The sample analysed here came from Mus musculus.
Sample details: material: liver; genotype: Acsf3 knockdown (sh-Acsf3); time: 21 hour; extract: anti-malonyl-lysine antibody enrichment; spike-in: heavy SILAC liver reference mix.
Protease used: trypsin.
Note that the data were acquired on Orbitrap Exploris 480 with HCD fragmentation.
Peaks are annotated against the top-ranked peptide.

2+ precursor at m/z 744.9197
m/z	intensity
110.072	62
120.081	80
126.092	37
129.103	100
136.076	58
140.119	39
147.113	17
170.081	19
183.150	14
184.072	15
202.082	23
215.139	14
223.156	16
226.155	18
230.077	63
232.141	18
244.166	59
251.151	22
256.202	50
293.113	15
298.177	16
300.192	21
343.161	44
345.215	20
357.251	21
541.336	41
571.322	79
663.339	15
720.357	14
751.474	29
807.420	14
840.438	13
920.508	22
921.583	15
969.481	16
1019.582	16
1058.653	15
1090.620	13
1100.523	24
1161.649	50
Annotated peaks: 147.11 [y1], 357.25 [y3], 807.42 [y7], 920.51 [y8], 1019.58 [y9], 1090.62 [y10], 1161.65 [y11], 129.10 [y1-H2O], 300.19 [a2], 120.08 [F immonium]
Match: K[Malonyl]IAAVLTDSFPLK, 90%; else K[Malonyl]IAAVLTDSFLPK, 5%
The order of two neighbouring residues is in doubt.
Mods: malonylation on K1; Formula: C69H113N15O21; Monoisotopic mass: 1487.8235 Da; Share of listed intensity explained: 29%; Organism: Mus musculus